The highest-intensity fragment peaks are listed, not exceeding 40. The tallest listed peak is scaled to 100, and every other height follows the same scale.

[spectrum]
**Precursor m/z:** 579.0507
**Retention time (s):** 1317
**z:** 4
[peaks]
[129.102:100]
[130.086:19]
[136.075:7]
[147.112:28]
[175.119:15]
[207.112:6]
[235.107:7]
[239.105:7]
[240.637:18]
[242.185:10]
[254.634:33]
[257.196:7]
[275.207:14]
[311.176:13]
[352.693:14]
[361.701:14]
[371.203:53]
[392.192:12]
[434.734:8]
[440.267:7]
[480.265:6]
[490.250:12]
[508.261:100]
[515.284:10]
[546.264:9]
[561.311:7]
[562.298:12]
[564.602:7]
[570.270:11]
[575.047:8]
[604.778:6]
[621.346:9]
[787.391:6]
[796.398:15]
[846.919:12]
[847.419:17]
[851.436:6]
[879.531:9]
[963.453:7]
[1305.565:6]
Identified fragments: y1-H2O 129.102; b4 508.261; b3 371.203; b4++ 254.634; y1 147.112; y1-NH3 130.086; y14++ M+1 847.419; y13++ 796.398; y2 275.207; b6-H2O++ 352.693; b6++ 361.701; b5++ 311.176; y14++ 846.919; b8++ 490.250; b9++ 570.270; int(LK) 242.185; y7 879.531; b5 621.346; b16++ 963.453; b14+++ 564.602; y7++ 440.267; y2-H2O 257.196; int(YA) 235.107; imm. Y 136.075; b10-H2O++ 604.778; a4 480.265; y13-H2O++ 787.391; b7 851.436; int(YA-CO) 207.112
Peptide call: RVDHLTEQC[Carbamidomethyl]SAHKEYALKK
Confidence: very high, 99%
Mods: carbamidomethylation on C9
Elemental formula: C99H161N31O31S
Intensity explained: 83%
Cleavages seen: 12 of 18
Observed mass: 2312.174 Da
Residues the ladder does not order: R1-D3, S10-H12, K13-E14, Y15-A16

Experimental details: This sample is of Homo sapiens origin. The sample: clinical group: histologically normal; time: fetal; material: heart; extract: basic reversed-phase peptide fractionation; method: basic reversed-phase fractionation, LTQ Orbitrap Elite; fraction: 28. The peptides result from digestion with trypsin. Fragmented using HCD.